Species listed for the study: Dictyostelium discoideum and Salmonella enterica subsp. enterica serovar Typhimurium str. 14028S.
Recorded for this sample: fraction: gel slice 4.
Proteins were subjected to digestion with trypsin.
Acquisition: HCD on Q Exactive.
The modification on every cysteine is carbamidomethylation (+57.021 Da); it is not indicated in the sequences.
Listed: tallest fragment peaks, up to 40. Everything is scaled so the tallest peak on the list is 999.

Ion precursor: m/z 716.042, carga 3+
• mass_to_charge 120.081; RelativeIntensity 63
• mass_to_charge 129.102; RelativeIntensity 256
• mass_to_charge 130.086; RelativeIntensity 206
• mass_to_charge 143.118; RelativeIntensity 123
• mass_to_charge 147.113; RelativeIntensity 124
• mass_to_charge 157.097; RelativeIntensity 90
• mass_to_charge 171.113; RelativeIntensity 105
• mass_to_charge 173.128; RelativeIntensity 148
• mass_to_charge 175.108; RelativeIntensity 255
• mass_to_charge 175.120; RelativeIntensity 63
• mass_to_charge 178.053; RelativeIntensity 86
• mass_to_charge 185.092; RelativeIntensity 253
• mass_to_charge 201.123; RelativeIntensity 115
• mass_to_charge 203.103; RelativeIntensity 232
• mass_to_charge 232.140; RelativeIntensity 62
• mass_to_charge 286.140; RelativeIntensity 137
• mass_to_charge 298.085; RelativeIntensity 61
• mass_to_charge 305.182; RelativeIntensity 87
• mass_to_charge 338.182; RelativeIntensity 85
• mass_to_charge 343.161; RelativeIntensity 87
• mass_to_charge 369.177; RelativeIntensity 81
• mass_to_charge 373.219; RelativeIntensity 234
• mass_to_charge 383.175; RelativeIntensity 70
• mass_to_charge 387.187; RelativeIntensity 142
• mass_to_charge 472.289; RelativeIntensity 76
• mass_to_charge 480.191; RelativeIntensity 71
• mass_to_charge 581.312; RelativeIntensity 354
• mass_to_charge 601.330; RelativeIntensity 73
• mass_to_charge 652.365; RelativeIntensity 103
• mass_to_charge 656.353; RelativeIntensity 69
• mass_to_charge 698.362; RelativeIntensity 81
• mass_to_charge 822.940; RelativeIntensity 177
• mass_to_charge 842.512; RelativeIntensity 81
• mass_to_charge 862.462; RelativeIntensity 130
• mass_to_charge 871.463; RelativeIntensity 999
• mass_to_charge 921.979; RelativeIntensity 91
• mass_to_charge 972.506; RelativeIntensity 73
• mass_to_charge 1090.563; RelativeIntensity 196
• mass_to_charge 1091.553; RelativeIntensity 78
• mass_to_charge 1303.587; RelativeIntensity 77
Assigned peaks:
147.113,y1+ +K
175.108,y3++ +TT
1090.563,y10+
822.940,y15++
871.463,y16++ +P
921.979,y17++ +T
972.506,y18++ +T
203.103,b2+ +TT
129.102,y1-H2O+
130.086,y1-NH3+
862.462,y16-H2O++
185.092,b2-H2O+
286.140,b3-H2O+
387.187,b4-H2O+
652.365,int. PPLESK
Top hit: TTTTPPLESKPIETETATTK - probable
Elemental formula: C92H156N22O36
Share of listed intensity explained: 57%
Taxon: Dictyostelium discoideum
Measured neutral mass: 2145.104 Da